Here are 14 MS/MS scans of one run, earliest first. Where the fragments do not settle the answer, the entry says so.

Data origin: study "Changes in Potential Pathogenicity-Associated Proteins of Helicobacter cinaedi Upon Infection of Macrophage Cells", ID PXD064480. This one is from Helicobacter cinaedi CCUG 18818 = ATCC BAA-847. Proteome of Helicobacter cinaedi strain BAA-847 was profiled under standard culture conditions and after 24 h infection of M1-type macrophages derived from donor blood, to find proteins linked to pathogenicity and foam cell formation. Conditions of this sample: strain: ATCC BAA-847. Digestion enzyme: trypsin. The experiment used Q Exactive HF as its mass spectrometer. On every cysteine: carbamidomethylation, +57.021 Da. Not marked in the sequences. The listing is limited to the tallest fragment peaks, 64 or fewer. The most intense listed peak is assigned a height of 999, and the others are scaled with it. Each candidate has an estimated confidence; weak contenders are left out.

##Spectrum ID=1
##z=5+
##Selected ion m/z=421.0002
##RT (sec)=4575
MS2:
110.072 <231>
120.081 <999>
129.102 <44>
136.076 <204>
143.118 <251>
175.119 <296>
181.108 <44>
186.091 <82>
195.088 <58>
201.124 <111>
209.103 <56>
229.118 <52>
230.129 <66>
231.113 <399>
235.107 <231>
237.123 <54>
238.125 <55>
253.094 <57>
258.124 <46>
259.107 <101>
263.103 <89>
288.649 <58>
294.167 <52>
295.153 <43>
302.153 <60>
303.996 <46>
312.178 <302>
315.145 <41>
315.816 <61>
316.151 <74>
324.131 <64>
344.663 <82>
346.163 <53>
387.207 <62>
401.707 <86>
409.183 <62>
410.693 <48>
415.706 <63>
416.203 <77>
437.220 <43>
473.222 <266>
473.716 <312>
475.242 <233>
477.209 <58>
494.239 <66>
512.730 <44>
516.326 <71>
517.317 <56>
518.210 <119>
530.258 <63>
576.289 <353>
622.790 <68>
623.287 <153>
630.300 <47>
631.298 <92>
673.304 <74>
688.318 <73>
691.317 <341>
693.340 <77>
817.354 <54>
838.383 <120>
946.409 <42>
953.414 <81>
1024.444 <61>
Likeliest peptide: QFGLGHAHDLADFDTYHR as its M+1 isotope (0.90)
Mods: none | Protein match: Nitrate reductase (napA, A0AAI8QH72) | Position in protein: 722-739 | Organism: Helicobacter cinaedi
Assigned peaks:
immonium H 110.072
immonium F 120.081
immonium Y 136.076
y1 175.119
int HA-CO 181.108
int GH 195.088
int DL-CO 201.124
int HA 209.103
int DL 229.118
y5 3+ 231.113
int DF-CO 235.107
y3 2+ 238.125
int HD 253.094
b2-H2O 258.124
b2-NH3 259.107
int DF 263.103
y4 2+ 288.649
y2-H2O 294.167
y2-NH3 295.153
y2 312.178
b3-H2O 315.145
int AHD 324.131
y5 2+ 346.163
y6-H2O 2+ 410.693
b8-H2O 2+ 415.706
b8-NH3 2+ 416.203
b9-H2O 2+ 473.222
b9-NH3 2+ 473.716
y3 475.242
y7 2+ 477.209
y8 2+ 512.730
b10-NH3 2+ 530.258
y4 576.289
b12-H2O 2+ 622.790
b12-H2O 2+ 13C 623.287
y5-H2O 673.304
y5 691.317
b7-H2O 693.340
y6 838.383
b9-NH3 946.409
y7 953.414
y8 1024.444

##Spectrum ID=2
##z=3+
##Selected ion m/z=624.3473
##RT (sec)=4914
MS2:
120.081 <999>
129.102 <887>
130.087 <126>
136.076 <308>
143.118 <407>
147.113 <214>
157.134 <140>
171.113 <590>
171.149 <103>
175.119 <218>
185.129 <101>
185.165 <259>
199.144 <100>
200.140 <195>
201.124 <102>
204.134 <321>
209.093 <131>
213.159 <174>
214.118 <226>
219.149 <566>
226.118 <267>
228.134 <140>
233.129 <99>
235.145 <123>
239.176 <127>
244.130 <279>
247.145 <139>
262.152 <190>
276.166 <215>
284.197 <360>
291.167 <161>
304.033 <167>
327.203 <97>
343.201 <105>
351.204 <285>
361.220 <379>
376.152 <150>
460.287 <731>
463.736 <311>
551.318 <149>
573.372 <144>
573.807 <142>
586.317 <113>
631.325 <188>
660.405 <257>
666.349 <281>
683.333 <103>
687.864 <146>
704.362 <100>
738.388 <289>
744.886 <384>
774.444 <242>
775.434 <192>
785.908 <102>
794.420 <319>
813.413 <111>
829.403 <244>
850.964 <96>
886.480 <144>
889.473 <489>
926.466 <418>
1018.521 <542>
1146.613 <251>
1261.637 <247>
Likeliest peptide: VAIVNLDKEN[Deamidated]NSIVVSR (0.55); VAIVNLDKENN[Deamidated]SIVVSR (0.40)
Localization is not certain.
Protein match: Ribosomal protein S1 (rpsA, A0AAI8MLW1) | Position in protein: 161-177 | Organism: Helicobacter cinaedi
Assigned peaks (first sequence):
a2 143.118
int AI-CO 157.134
b2 171.113
int VV-CO 171.149
y1 175.119
int AI 185.129
int IV-CO 185.165
int VV 199.144
int NL-CO 200.140
int SI 201.124
int IV 213.159
int VN 214.118
int NL 228.134
int DK 244.130
y2 262.152
b3 284.197
int IVN 327.203
y3 361.220
y4 460.287
y5 573.372
y10 2+ 573.807
y11 2+ 631.325
y6 660.405
y12 2+ 687.864
y13 2+ 744.886
y7 774.444
y14-NH3 2+ 785.908
y14 2+ 794.420
y15 2+ 850.964
y16 2+ 886.480
y8 889.473
y9 1018.521
y10 1146.613
y11 1261.637

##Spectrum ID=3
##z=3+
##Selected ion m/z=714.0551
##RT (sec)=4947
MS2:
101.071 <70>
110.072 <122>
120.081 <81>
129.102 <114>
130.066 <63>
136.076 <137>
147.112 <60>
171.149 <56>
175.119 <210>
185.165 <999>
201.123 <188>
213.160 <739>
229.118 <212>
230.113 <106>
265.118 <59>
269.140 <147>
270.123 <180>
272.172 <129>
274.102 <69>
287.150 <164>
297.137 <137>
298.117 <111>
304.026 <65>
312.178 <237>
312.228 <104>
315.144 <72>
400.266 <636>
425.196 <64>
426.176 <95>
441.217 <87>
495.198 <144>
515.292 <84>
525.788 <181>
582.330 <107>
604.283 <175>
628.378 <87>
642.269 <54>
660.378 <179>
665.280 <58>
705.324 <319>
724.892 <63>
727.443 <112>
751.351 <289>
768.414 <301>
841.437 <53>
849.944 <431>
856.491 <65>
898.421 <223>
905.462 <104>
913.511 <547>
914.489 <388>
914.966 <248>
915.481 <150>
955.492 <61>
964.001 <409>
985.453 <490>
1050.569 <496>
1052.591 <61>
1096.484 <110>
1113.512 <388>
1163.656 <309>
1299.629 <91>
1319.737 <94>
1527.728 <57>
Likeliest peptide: LVVEYSEGVLHGEVIDKPR as its M+1 isotope (0.99)
Mods: none | Protein match: dITP/XTP pyrophosphatase (HCBAA847_1040, A0AAI8QH20) | Position in protein: 194-212 | Organism: Helicobacter cinaedi
Assigned peaks:
immonium H 110.072
immonium Y 136.076
y1 175.119
a2 185.165
int VE-CO 201.123
b2 213.160
int VE 229.118
y2 272.172
int SEG 274.102
b3 312.228
y3 400.266
y4 515.292
y9 2+ 525.788
y10 2+ 582.330
y5 628.378
y12 2+ 660.378
y13 2+ 724.892
y6 727.443
y14 2+ 768.414
y15-NH3 2+ 841.437
y15 2+ 849.944
y7 856.491
y16-H2O 2+ 905.462
y8 913.511
y17-NH3 2+ 955.492
y17 2+ 964.001
y9 1050.569
y10 1163.656
y12 1319.737

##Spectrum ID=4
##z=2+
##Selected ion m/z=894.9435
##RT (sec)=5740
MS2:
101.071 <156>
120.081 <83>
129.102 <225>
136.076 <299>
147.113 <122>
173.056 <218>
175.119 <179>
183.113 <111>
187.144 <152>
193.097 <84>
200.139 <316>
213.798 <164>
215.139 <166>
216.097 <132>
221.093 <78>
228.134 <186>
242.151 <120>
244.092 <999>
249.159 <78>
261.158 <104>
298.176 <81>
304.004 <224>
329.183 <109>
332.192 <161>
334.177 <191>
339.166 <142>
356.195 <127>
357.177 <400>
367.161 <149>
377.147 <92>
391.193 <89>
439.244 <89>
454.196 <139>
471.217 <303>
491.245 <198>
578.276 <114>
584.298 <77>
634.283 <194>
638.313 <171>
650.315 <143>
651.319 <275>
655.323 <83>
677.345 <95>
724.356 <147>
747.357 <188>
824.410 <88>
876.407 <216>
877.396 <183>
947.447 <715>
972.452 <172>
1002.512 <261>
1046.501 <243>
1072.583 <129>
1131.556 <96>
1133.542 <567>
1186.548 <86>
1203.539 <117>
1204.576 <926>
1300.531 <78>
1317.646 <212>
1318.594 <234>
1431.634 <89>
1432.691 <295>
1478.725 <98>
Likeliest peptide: NLQDIASVAEINESER as its M+1 isotope (0.99)
Mods: none | Protein match: Carbamoyltransferase (hypF, A0AAI8MLP4) | Position in protein: 298-313 | Organism: Helicobacter cinaedi
Assigned peaks:
immonium Q 101.071
y1 175.119
a2 200.139
int QD-CO 216.097
b2 228.134
int LQ 242.151
int QD 244.092
int ASVA 329.183
b3-NH3 339.166
b3 356.195
int LQD 357.177
y3 391.193
b4-NH3 454.196
b4 471.217
b5 584.298
y5 634.283
b6-NH3 638.313
b7-H2O 724.356
y6 747.357
b8-NH3 824.410
y7 876.407
y8 947.447
y9 1046.501
y10 1133.542
y11-H2O 1186.548
y11 1204.576
y12 1317.646
y13 1432.691

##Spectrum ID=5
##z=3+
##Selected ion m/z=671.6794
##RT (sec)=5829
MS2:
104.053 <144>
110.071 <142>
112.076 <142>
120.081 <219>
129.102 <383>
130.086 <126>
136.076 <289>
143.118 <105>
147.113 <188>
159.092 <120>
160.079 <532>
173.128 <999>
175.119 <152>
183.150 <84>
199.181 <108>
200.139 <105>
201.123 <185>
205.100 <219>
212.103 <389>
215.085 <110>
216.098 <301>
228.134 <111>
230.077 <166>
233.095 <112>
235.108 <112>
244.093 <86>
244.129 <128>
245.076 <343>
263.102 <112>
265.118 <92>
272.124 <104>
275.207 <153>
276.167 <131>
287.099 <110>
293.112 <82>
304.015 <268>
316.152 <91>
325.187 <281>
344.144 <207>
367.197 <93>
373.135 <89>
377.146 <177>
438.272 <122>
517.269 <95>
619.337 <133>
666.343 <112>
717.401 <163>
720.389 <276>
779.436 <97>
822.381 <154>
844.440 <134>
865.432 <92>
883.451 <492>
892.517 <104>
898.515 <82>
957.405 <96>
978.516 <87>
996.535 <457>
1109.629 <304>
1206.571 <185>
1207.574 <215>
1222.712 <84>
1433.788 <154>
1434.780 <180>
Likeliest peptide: MTTNMPNILLYTTQDKK as its M+1 isotope (0.99)
Mods: none | Protein match: DNA binding protein (HCBAA847_0063, A0AAI8MKN0) | Position in protein: 1-17 | Organism: Helicobacter cinaedi
Assigned peaks:
immonium M 104.053
y1-H2O 129.102
y1-NH3 130.086
immonium Y 136.076
y1 147.113
a2 205.100
b2-H2O 215.085
b2 233.095
y2 275.207
int PNI 325.187
int PNIL 438.272
y5 619.337
y12 2+ 717.401
y6 720.389
y7-H2O 865.432
y7 883.451
y8-H2O 978.516
y8 996.535
y9 1109.629
y10 1222.712
y12 1433.788
y12 13C 1434.780

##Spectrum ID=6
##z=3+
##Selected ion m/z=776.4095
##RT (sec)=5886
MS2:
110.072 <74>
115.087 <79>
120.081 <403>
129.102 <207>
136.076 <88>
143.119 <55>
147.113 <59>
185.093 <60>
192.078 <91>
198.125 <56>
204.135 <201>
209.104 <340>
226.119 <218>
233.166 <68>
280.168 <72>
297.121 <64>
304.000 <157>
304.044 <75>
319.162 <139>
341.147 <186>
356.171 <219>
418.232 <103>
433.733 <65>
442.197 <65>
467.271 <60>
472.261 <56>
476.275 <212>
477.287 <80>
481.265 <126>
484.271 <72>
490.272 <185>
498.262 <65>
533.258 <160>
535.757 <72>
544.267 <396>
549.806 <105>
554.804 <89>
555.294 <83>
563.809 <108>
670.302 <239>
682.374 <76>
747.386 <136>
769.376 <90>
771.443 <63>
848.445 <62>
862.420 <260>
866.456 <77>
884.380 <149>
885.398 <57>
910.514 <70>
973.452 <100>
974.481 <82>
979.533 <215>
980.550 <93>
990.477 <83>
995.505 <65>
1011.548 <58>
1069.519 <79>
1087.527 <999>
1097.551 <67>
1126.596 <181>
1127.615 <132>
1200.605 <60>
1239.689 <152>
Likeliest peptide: AHFKPTPSIFLPQDTLDVN[Deamidated]GK as its M+1 isotope (0.90)
Mods: deamidation on N19 | Protein match: Chorismate synthase (aroC, A0AAI8MKS7) | Position in protein: 287-307 | Organism: Helicobacter cinaedi
Assigned peaks:
immonium H 110.072
immonium F 120.081
y1-H2O 129.102
y1 147.113
int PS 185.093
int PQ-CO 198.125
y2 204.135
b2 209.104
int PQ 226.119
y3 319.162
int PQD 341.147
b3 356.171
y4 418.232
b8 2+ 433.733
int PQDT 442.197
b9-H2O 2+ 481.265
b4 484.271
b9 2+ 490.272
y5 533.258
y10-NH3 2+ 535.757
y10 2+ 544.267
b10-H2O 2+ 554.804
b10-NH3 2+ 555.294
b10 2+ 563.809
int PQDTLD 670.302
b6 682.374
y7 747.386
b8-H2O 848.445
y8 862.420
b8 866.456
y9-NH3 973.452
b9 979.533
y9 990.477
y10-H2O 1069.519
y10 1087.527
b10 1126.596
y11 1200.605
b11 1239.689

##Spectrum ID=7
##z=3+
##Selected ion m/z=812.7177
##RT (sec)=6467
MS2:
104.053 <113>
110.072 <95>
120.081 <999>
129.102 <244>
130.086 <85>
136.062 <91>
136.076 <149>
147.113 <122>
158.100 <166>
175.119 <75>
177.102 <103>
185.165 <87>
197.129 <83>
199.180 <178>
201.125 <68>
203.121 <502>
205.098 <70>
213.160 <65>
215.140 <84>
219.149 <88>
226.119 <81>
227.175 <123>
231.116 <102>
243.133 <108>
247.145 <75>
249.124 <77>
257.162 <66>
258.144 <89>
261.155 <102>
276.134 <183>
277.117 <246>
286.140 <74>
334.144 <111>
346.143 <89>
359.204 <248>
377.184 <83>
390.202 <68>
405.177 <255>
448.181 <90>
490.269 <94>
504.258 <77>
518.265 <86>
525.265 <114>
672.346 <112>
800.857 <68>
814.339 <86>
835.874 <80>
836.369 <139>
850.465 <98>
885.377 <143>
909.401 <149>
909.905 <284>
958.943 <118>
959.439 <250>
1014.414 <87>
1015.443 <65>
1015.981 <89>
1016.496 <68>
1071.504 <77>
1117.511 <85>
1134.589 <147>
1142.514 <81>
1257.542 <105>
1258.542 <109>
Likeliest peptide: AGFEIVFANDIDKEACESYQK as its M+2 isotope (0.98)
Mods: only the fixed ones | Protein match: DNA (cytosine-5-)-methyltransferase (HCBAA847_2076, A0AAI8MPA7) | Position in protein: 23-43 | Organism: Helicobacter cinaedi
Assigned peaks:
immonium F 120.081
y1-H2O 129.102
y1-NH3 130.086
immonium Y 136.076
y1 147.113
y2-H2O 257.162
y2-NH3 258.144
b3 276.134
a4 377.184
int FEI 390.202
b4 405.177
int FAND 448.181
a5 490.269
b5 518.265
y4 525.265
y6 814.339
y14 2+ 835.874
y14 2+ 13C 836.369
y7 885.377
y15 2+ 909.401
y15 2+ 13C 909.905
y16 2+ 958.943
y16 2+ 13C 959.439
y8 1014.414
y9 1142.514
y10 1257.542
y10 13C 1258.542

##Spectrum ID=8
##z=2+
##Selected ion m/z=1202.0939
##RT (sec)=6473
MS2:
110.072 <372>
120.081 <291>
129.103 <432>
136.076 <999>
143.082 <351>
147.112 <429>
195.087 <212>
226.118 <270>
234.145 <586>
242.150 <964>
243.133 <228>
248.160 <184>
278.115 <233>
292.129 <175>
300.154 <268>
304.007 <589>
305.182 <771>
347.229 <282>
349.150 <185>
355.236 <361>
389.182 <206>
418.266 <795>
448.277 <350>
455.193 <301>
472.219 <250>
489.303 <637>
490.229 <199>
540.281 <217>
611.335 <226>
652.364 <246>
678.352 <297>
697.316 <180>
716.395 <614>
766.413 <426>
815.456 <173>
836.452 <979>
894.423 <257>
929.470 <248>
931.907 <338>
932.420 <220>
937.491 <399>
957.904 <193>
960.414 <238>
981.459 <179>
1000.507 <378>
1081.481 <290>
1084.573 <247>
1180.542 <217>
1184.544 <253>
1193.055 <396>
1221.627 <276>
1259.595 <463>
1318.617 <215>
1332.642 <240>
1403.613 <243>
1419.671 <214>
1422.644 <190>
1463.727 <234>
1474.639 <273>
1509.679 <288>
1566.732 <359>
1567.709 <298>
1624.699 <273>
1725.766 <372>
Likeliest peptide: YSFGIEIENQHFTPQYTISK as its M+1 isotope (0.99)
Mods: none | Protein match: DNA topoisomerase 1 (topA, A0AAI8MMP3) | Position in protein: 39-58 | Organism: Helicobacter cinaedi
Assigned peaks:
immonium H 110.072
immonium F 120.081
y1-H2O 129.103
immonium Y 136.076
y1 147.112
y2 234.145
int SFG 292.129
int GIE 300.154
y3 347.229
int PQY 389.182
y4 448.277
b4 455.193
int TPQY 490.229
y5 611.335
b6 697.316
y7 836.452
y8 937.491
y9 1084.573
y10 1221.627
b11 1318.617
y11-NH3 1332.642
y12 1463.727
b13 1566.732

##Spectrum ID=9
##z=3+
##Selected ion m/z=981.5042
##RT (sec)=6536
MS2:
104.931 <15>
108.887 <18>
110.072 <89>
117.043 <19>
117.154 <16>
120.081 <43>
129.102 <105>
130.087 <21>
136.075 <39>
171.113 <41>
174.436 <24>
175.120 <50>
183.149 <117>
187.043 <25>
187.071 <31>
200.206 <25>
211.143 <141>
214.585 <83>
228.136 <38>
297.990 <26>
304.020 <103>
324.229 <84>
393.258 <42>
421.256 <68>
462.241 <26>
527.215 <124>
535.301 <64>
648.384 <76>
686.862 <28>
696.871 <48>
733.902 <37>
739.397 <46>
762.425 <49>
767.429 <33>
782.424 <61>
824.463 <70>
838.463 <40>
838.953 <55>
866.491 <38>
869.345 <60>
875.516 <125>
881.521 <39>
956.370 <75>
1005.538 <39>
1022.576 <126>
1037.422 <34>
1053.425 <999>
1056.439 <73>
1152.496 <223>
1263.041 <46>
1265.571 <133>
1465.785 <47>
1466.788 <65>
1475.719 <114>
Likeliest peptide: VALHNINLFKGEEPIIVPSGSCAGMMR as its M+2 isotope (0.99)
Mods: only the fixed ones | Protein match: Cysteine-rich domain protein (HCBAA847_0306, A0AAI8QFF7) | Position in protein: 58-84 | Organism: Helicobacter cinaedi
Assigned peaks:
immonium H 110.072
immonium F 120.081
b2 171.113
y1 175.120
int PI-CO 183.149
int GE 187.071
int PI 211.143
int NI 228.136
int PII 324.229
a4 393.258
b4 421.256
y10 2+ 527.215
b5 535.301
b6 648.384
b7 762.425
b15 2+ 838.463
y8 869.345
b8 875.516
y9 956.370
b9-NH3 1005.538
b9 1022.576
y10 1053.425
y11 1152.496
y12 1265.571
b13 1465.785
b13 13C 1466.788
y14 1475.719

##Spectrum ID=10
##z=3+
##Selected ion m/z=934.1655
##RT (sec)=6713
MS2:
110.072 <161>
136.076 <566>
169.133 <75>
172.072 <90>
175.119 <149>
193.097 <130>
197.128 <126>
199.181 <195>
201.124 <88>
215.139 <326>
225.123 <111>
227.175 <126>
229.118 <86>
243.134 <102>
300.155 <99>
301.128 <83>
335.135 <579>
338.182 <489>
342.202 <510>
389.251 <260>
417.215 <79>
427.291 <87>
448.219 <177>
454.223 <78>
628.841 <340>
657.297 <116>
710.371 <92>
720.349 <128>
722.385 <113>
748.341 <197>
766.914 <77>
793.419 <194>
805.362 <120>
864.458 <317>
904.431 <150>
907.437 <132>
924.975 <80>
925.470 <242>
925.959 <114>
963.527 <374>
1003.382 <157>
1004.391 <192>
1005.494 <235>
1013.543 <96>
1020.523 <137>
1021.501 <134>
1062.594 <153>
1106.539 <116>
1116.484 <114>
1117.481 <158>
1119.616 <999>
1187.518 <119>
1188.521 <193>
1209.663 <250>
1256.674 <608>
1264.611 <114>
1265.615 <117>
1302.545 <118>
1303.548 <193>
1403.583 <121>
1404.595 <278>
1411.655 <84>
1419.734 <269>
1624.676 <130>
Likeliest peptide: NAHNSVGGVALIEASGLPVGLGEPLYHK as its M+1 isotope (0.60)
Assigned peaks:
immonium H 110.072
immonium Y 136.076
b10 2+ 454.223
b10 907.437
y9 1013.543
b11 1020.523
y11 1209.663

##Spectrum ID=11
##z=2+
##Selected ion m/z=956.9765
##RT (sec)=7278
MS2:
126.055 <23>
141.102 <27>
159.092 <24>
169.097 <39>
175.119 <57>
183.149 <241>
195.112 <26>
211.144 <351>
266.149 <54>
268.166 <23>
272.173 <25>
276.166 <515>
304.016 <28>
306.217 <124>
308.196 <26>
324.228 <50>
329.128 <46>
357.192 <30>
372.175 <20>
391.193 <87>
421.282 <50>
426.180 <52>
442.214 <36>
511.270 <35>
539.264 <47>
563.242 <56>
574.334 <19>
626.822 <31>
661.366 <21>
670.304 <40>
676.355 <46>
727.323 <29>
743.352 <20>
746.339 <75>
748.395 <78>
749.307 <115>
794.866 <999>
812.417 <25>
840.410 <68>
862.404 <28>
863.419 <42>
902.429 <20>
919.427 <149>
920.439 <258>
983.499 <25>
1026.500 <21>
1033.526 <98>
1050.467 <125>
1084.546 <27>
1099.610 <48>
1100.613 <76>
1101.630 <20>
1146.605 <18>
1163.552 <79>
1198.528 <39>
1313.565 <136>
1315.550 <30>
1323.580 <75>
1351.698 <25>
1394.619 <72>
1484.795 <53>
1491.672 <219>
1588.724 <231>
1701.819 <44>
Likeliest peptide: LPLPPACLMGIWGDDTR as its M+1 isotope (0.99)
Mods: only the fixed ones | Protein match: AMP-binding enzyme (HCBAA847_1787, A0AAI8MQ43) | Position in protein: 445-461 | Organism: Helicobacter cinaedi
Assigned peaks:
int PA-CO 141.102
immonium W 159.092
int PA 169.097
y1 175.119
a2 183.149
int PP 195.112
b2 211.144
int PPA 266.149
y2 276.166
b3-H2O 306.217
int PLP 308.196
b3 324.228
int PAC 329.128
int GIW 357.192
y3 391.193
b4 421.282
int PPAC 426.180
int PACL 442.214
int PPACL 539.264
y5 563.242
int PPACLM 670.304
y13 2+ 746.339
y14 2+ 794.866
y7 862.404
y8 919.427
y9 1050.467
y10 1163.552
y11 1323.580
y12 1394.619
y13 1491.672
y14 1588.724
y15 1701.819

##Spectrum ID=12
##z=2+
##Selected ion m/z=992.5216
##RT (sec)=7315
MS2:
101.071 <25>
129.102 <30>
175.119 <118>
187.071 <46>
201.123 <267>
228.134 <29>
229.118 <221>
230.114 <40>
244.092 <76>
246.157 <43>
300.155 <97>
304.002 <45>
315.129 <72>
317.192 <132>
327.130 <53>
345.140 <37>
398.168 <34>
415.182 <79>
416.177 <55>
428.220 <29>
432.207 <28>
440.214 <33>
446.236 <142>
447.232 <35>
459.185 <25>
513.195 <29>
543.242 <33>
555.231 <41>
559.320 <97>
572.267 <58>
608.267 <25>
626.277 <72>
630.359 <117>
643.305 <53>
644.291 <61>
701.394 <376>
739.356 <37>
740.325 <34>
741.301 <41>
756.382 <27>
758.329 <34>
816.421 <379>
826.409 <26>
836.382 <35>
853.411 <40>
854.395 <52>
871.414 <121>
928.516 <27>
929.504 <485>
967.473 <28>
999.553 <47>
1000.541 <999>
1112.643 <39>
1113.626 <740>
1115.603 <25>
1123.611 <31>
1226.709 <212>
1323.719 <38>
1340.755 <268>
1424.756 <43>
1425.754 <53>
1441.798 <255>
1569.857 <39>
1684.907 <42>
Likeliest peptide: DIADQTNLLALN[Deamidated]AAIEAAR (0.99)
Mods: deamidation on N12
Assigned peaks:
immonium Q 101.071
y1 175.119
int AD 187.071
a2 201.123
int NL 228.134
b2 229.118
int QT 230.114
int DQ 244.092
y2 246.157
b3 300.155
int ADQ 315.129
y3 317.192
int DQT-H2O 327.130
int DQT 345.140
b4 415.182
int ADQT 416.177
y4 446.236
int DQTN 459.185
b5 543.242
y5 559.320
b6-H2O 626.277
y6 630.359
b6 644.291
y7 701.394
b7-H2O 740.325
b7-NH3 741.301
b7 758.329
y8 816.421
b8-H2O 853.411
b8-NH3 854.395
b8 871.414
y9 929.504
b9-NH3 967.473
y10 1000.541
y11 1113.626
y12 1226.709
y13-NH3 1323.719
y13 1340.755
y14 1441.798
y15 1569.857

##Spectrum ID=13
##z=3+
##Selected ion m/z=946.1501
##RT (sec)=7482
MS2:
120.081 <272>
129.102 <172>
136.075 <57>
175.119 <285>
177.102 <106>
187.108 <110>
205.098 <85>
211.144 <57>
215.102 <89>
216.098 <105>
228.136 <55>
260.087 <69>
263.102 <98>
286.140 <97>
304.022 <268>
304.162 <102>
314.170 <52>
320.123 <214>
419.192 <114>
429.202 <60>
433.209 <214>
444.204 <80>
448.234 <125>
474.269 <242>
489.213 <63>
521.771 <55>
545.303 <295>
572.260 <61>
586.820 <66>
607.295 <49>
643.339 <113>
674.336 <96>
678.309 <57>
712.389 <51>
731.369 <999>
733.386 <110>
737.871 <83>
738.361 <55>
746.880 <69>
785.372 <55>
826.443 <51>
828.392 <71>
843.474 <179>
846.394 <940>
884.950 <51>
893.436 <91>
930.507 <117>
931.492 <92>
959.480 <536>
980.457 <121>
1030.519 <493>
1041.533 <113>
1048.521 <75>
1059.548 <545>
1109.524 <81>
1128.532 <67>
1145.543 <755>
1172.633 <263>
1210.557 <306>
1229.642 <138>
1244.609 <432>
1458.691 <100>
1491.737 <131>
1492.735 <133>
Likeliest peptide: KLLCNTLSEIGFDVVDAIDGEAGLER as its M+2 isotope (0.99)
Mods: only the fixed ones | Protein match: CheW-like protein (HCBAA847_2082, A0AAI8QHZ8) | Position in protein: 202-227 | Organism: Helicobacter cinaedi
Assigned peaks:
immonium F 120.081
y1 175.119
int GF-CO 177.102
int DV-CO 187.108
int GF 205.098
int DV 215.102
int NT 216.098
int FD 263.102
int VDA 286.140
y2 304.162
int DVV 314.170
int GFD 320.123
int GFDV 419.192
int IGFD 433.209
y4 474.269
int LCNT 489.213
y5 545.303
b10 2+ 586.820
y7 731.369
b13-NH3 2+ 737.871
b7-NH3 826.443
y8-H2O 828.392
b7 843.474
y8 846.394
b8 930.507
y9 959.480
y10 1030.519
b9-H2O 1041.533
b9 1059.548
y11 1145.543
b10 1172.633
b11 1229.642
y12 1244.609
y14 1458.691
b13 1491.737
b13 13C 1492.735

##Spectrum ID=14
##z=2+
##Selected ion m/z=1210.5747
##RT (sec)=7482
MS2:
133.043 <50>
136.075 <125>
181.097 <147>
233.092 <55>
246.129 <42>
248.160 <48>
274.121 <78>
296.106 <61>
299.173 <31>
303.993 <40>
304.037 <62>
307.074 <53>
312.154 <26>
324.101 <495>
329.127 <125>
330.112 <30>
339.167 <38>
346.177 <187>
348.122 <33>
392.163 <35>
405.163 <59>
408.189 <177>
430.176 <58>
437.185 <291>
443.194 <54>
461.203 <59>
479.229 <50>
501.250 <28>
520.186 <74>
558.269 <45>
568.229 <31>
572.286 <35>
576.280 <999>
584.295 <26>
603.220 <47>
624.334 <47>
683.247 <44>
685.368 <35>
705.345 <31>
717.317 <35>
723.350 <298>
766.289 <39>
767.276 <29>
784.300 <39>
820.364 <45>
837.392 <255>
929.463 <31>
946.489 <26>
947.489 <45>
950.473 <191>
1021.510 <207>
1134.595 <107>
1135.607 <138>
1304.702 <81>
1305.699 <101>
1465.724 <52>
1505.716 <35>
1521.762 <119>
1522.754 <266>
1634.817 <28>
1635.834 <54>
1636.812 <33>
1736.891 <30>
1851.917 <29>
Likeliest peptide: YCLMDTIGCGLLALNFPACTK as its M+2 isotope (0.99)
Mods: only the fixed ones | Protein match: 2-methylcitrate dehydratase (prpD, A0AAI8MPE0) | Position in protein: 42-62 | Organism: Helicobacter cinaedi
Assigned peaks:
immonium C(cam) 133.043
immonium Y 136.075
int CL-CO 246.129
y2 248.160
int CL 274.121
a2 296.106
int ALN 299.173
b2 324.101
int PAC 329.127
int MDT-H2O 330.112
int MDT 348.122
int CLM 405.163
y3 408.189
int PACT 430.176
b3 437.185
int LMDT 461.203
y4 479.229
int CLMD 520.186
y5-H2O 558.269
b4 568.229
y5 576.280
b5 683.247
y6-H2O 705.345
y6 723.350
b6-H2O 766.289
b6 784.300
y7-NH3 820.364
y7 837.392
y8 950.473
y9 1021.510
y10 1134.595
y10 13C 1135.607
y12 1304.702
y12 13C 1305.699
y14 1521.762
y14 13C 1522.754